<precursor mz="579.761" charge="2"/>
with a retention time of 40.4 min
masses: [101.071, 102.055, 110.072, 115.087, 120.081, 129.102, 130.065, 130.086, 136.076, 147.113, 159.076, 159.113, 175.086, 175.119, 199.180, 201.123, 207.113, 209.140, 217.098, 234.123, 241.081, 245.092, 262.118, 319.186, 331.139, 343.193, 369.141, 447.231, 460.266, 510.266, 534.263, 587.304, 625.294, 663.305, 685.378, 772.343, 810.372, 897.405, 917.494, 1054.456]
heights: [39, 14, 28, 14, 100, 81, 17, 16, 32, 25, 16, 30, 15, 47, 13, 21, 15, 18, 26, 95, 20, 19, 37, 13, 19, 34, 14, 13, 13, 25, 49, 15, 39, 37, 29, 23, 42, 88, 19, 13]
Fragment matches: {"y1": 175.119, "y4": 447.231, "y5": 534.263, "y6": 663.305, "y7": 810.372, "y8": 897.405, "b2": 262.118, "b2-NH3": 245.092, "b3-H2O": 331.139, "a2": 234.123, "internal-SA": 159.076, "imm. E": 102.055, "imm. F": 120.081}
Possible sequences:
1. NFSFESASNR - 99%
Mods: none
Explained intensity: 47%
Backbone bonds with an ion: 6 of 9
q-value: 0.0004
Order not shown by the fragments: N1-F2, A7-N9

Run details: Source organism: Drosophila melanogaster. The sample was digested using trypsin. MS2 spectra: HCD, acquired on Q Exactive.